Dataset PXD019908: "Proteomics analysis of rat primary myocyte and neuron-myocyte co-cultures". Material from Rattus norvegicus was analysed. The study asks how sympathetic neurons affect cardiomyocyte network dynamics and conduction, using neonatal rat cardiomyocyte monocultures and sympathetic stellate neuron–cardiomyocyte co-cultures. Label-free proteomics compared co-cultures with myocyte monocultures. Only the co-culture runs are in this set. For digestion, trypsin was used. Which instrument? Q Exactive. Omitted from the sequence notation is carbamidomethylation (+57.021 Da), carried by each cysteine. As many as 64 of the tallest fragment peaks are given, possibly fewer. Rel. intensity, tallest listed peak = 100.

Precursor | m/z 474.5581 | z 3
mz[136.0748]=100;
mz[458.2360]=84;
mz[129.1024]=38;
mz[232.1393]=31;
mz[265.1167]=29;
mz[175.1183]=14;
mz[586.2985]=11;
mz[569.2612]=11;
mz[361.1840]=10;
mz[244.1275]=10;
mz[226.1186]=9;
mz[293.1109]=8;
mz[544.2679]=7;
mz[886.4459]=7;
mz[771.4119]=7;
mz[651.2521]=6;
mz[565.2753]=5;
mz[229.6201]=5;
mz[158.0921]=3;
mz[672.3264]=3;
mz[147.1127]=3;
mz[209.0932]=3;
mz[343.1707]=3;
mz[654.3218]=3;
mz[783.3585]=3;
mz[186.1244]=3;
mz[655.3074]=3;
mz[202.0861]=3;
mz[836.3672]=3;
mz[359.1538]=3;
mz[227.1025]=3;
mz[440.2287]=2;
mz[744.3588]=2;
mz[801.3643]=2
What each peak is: imm. Y at 136.0748 | y1-NH3 at 158.0921 | y1 at 175.1183 | int GK at 186.1244 | int PE-H2O at 209.0932 | int QP at 226.1186 | int PE at 227.1025 | y4++ at 229.6201 | y2 at 232.1393 | int DK at 244.1275 | a2 at 265.1167 | b2 at 293.1109 | y3-H2O at 343.1707 | int DKD at 359.1538 | y3 at 361.1840 | y4-H2O at 440.2287 | y4 at 458.2360 | y10++ at 565.2753 | y5-NH3 at 569.2612 | y5 at 586.2985 | b5 at 651.2521 | y7 at 771.4119 | b7 at 836.3672 | y8 at 886.4459
Proposed peptide: YEDKDGKQPEGR
How sure: confident
Residues the ladder does not order: Y1-E2, D3-K4, G6-K7